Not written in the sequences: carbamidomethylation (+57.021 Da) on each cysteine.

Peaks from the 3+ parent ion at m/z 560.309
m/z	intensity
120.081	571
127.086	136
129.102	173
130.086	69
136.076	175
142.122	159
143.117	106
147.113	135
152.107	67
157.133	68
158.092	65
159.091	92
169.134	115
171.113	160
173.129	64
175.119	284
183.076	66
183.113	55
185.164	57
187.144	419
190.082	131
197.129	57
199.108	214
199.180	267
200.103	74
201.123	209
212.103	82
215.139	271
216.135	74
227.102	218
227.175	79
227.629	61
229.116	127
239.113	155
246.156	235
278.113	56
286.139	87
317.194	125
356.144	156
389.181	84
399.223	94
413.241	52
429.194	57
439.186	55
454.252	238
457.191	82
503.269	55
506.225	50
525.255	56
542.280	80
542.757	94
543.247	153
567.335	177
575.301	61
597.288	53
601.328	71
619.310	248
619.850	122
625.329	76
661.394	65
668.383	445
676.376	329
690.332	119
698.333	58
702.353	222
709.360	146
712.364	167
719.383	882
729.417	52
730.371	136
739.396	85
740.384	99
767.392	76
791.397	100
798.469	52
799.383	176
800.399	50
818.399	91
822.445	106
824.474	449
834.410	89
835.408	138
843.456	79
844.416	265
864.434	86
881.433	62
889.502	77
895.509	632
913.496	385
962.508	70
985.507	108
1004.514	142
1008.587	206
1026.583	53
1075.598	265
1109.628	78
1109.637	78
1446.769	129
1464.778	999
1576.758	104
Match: LTPEETLAGVTLHAAR
Posterior probability: 99%
Molecular formula: C73H123N21O24; Matched intensity: 33%; Bonds covered: 12 of 15; From protein: Imidazolonepropionase (hutI, Q9HU91); Measured neutral mass: 1677.905 Da
Identified fragments:
m/z 158.092: y1-NH3
m/z 175.119: y1
m/z 187.144: a2
m/z 197.129: b2-H2O
m/z 215.139: b2
m/z 227.629: y4²⁺
m/z 246.156: y2
m/z 317.194: y3
m/z 356.144: internal-PEE
m/z 454.252: y4
m/z 457.191: internal-TPEE
m/z 567.335: y5
m/z 619.850: y12²⁺
m/z 668.383: y6
m/z 824.474: y8
m/z 895.509: y9
m/z 1008.587: y10
m/z 1109.637: y11
m/z 1446.769: y14-H2O
m/z 1464.778: y14

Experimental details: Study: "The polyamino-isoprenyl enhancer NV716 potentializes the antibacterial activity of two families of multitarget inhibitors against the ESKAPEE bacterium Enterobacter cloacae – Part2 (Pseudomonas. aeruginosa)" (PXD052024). Taxon: Pseudomonas aeruginosa BWHPSA046. Sample conditions: strain: PAO1; material: total cell lysate; extract: streptavidin enrichment of desthiobiotin-clicked proteins. The digestion used trypsin. Source instrument: Q Exactive Plus. The software merged each recognised isotope cluster into one peak at charge 1.